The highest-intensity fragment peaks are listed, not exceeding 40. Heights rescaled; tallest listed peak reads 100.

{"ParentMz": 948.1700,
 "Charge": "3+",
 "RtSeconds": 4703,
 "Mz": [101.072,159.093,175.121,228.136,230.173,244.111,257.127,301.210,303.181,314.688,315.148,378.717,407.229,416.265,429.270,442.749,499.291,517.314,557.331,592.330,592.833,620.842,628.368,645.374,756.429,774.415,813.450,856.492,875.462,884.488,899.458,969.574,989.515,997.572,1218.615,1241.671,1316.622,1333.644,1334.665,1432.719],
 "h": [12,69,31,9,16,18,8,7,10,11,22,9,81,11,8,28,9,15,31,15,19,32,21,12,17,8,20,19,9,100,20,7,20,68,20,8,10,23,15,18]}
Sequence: (tmt)-AQGAAQGAIWGAVVDTQNTEQTLQR
Probability correct: 99%
Modifications: a TMT 6/10/11-plex tag on the N-terminus; Formula: C118[13C]4H197N36[15N]O41; Theoretical neutral mass: 2841.4572 Da; Cleavages seen: 19 of 24; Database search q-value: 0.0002; Order taken from the database: G3-A4, W10-V13, T16-Q17
Assignments:
immonium Q: 101.072
immonium W: 159.093
y1: 175.121
internal-GAV: 228.136
tag ion: 230.173
internal-WG: 244.111
internal-QGA: 257.127
b1: 301.210
y2: 303.181
internal-WGA: 315.148
y3: 416.265
b2: 429.270
y4: 517.314
b4: 557.331
b5: 628.368
y5: 645.374
b6: 756.429
y6: 774.415
b7: 813.450
a8: 856.492
y7: 875.462
b8: 884.488
a9: 969.574
y8: 989.515
b9: 997.572
y10: 1218.615
y11-NH3: 1316.622
y11: 1333.644
y12: 1432.719

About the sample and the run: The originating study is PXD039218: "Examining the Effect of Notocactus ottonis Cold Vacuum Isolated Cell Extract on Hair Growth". Experimental condition: organism: Mus musculus; material: skin; treatment: vehicle (propylene glycol, ethanol, water); time: 1 week; fraction: 4. The peptides result from digestion with trypsin. The instrument in this experiment was Q Exactive; ions were fragmented by HCD.